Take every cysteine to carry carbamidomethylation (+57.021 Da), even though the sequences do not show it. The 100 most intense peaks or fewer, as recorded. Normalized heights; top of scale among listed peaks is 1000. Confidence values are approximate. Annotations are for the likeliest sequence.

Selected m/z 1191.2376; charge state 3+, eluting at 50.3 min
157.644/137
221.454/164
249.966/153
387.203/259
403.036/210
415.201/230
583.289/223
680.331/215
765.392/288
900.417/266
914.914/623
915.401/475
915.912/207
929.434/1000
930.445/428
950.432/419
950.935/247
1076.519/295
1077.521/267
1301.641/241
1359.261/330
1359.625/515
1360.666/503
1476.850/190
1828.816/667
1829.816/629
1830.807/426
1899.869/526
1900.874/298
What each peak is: y(8)+ at 929.434, y(9)+ +F at 1076.519, y(11)+ +PW at 1359.625, y(11)++ at 680.331, y(15)+ at 1828.816, y(15)++ at 914.914, y(16)+ +A at 1899.869, y(16)++ at 950.432, b(4)+ at 415.201, b(6)+ +PA at 583.289, b(8)-H2O+ at 765.392, a(4)+ at 387.203, y(8)+ 13C at 930.445, y(16)++ 13C at 950.935, y(9)+ 13C at 1077.521, y(15)+ 13C at 1829.816, y(15)+ 13C2 at 1830.807, y(16)+ 13C at 1900.874
Leading candidate: (pyro)-QVGFPATVSTPYINTIAPENEPWFPGDEQVER
Probability: 60%

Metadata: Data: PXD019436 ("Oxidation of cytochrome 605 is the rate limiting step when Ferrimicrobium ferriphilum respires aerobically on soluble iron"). The sample was taken from Ferrimicrobium acidiphilum DSM 19497. The protease used was trypsin. Spectra from Orbitrap Fusion, fragmentation method HCD.